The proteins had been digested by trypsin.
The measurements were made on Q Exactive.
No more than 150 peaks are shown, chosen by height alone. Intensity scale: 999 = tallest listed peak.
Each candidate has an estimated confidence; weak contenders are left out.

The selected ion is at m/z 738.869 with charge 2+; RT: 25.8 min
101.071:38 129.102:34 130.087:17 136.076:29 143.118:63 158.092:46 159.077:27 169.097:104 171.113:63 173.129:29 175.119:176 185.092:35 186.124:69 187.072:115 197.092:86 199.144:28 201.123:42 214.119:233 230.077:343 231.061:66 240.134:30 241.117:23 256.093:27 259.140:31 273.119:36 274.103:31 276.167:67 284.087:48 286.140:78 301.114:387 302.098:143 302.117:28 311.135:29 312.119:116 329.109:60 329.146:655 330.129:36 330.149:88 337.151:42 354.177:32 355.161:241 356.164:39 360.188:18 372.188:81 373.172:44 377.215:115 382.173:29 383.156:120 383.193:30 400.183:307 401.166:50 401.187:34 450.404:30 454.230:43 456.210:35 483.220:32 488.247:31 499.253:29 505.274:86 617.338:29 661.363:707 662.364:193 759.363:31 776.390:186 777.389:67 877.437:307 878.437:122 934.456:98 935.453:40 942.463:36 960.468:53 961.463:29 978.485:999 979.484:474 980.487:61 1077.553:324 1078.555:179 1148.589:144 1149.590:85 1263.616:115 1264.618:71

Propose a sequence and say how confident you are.
VNDAVTTDGVQTTR (confidence 99%)

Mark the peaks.
- 101.071: immonium Q
- 143.118: int AV-CO
- 158.092: y1-NH3
- 159.077: int DA-CO
- 171.113: int AV
- 173.129: int VT-CO
- 175.119: y1
- 186.124: a2
- 187.072: int DA
- 197.092: b2-NH3
- 201.123: int VT
- 214.119: b2
- 230.077: int ND
- 256.093: int TDG-H2O
- 259.140: y2-NH3
- 274.103: int TDG
- 276.167: y2
- 286.140: int DAV
- 301.114: int NDA
- 302.117: int NDA isotope
- 311.135: b3-H2O
- 312.119: b3-NH3
- 329.146: b3
- 330.149: b3 isotope
- 360.188: y3-NH3
- 372.188: a4
- 373.172: int TDGV
- 377.215: y3
- 382.173: b4-H2O
- 383.156: b4-NH3
- 400.183: b4
- 401.187: b4 isotope
- 488.247: y4-NH3
- 499.253: b5
- 505.274: y4
- 661.363: y6
- 662.364: y6 isotope
- 759.363: y7-NH3
- 776.390: y7
- 777.389: y7 isotope
- 877.437: y8
- 878.437: y8 isotope
- 960.468: y9-H2O
- 961.463: y9-H2O isotope
- 978.485: y9
- 979.484: y9 isotope
- 980.487: y9 2nd isotope
- 1077.553: y10
- 1078.555: y10 isotope
- 1148.589: y11
- 1149.590: y11 isotope
- 1263.616: y12
- 1264.618: y12 isotope

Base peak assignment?
The peak at m/z 978.485 is y9: the last 9 residues (TTDGVQTTR), charge 1+.

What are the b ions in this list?
b2, b3, b4 and b5.

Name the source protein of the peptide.
Immmunoglobulin lambda light chain variable region (IGL, A0A0A1E6N5), residues 175 to 188; it is shared, with other genes numbering 5.

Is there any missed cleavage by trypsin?
No missed cleavages.